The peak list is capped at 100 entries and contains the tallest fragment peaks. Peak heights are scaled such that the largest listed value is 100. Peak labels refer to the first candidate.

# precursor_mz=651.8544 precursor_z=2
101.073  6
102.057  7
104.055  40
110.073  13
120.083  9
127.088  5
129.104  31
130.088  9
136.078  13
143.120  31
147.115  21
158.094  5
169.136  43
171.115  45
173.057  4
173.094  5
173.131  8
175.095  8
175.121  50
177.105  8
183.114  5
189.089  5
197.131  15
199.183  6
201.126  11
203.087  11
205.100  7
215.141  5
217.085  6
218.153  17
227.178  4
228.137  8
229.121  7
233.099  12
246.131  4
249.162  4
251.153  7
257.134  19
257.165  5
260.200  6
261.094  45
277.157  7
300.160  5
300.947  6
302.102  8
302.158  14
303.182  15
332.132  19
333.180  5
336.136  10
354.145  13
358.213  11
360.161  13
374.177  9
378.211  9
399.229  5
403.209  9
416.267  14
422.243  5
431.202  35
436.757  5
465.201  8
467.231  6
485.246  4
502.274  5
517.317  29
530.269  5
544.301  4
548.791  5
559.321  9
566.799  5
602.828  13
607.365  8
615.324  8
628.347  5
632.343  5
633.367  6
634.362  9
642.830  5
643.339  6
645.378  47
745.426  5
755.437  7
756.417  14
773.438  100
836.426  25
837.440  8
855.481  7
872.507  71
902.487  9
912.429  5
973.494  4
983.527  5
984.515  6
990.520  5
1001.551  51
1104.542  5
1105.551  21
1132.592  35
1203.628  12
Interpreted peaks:
  175.121 y1
  303.182 y2
  416.267 y3
  517.317 y4
  645.378 y5
  773.438 y6
  872.507 y7
  436.757 y7(2+)
  1001.551 y8
  1132.592 y9
  566.799 y9(2+)
  1203.628 y10
  171.115 b2
  302.158 b3
  431.202 b4
  530.269 b5
  158.094 y1-NH3
  628.347 y5-NH3
  756.417 y6-NH3
  855.481 y7-NH3
  143.120 a2
  403.209 a4
  502.274 a5
  643.339 p-NH3(2+)
  197.131 internal TL-H2O
  201.126 internal EV-CO
  203.087 internal AM
  215.141 internal TL
  228.137 internal VQ
  229.121 internal EV
  233.099 internal ME-CO
  261.094 internal ME
  332.132 internal AME
  485.246 internal EVQQ
  101.073 imm(Q)
  102.057 imm(E)
  104.055 imm(M)
Possible sequences:
* VAMEVQQTLQR (99%)
Formula: C54H95N17O18S
Calculated mass: 1301.6762 Da
Share of listed intensity explained: 59%
Cleavages seen: 10 of 10
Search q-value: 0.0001
Species: Carnobacterium maltaromaticum
Measured neutral mass: 1301.694 Da
Stretches of unproven order: none

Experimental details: The sample: material: bacterial cells; medium: meat simulation medium; time: exponential growth phase. Peptides were produced with trypsin as the protease. MS instrument: Q Exactive HF-X | fragmentation: HCD.